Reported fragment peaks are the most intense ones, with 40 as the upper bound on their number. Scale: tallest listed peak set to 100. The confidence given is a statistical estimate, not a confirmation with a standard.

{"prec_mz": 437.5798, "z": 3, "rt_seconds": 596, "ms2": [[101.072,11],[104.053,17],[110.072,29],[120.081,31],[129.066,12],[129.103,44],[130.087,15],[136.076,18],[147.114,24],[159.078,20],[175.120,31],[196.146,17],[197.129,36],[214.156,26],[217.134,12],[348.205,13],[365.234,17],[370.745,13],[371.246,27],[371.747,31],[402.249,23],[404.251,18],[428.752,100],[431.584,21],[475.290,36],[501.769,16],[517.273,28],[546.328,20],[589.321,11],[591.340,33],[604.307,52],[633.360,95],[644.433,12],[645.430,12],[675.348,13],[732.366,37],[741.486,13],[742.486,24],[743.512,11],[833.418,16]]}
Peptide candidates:
  KVHITGASDNLR 0.99
PTMs: none | Molecular formula: C55H95N19O18 | Precursor mass error: +5.6 ppm | Explained intensity: 25% | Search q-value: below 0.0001 | Source protein: Response regulator/anti-anti-sigma factor (DVU_0581, Q72EJ7) | Residues: 200-211 | Neutral mass: 1309.718 Da
Peak assignments: imm. H at 110.072 | y1 at 175.120 | b3-NH3 at 348.205 | b3 at 365.234 | y3 at 402.249 | y4 at 517.273 | y5 at 604.307 | y6 at 675.348 | y7 at 732.366 | y8 at 833.418

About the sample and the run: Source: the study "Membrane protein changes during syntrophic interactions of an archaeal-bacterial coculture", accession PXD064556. The study's record names Nitratidesulfovibrio vulgaris str. Hildenborough and Methanococcus maripaludis S2. Experimental condition: material: whole cells; medium: CCMA medium, anaerobic, 37 °C; time: stationary phase. enzyme=trypsin. Note that the data were acquired on Orbitrap Exploris 480 with HCD fragmentation.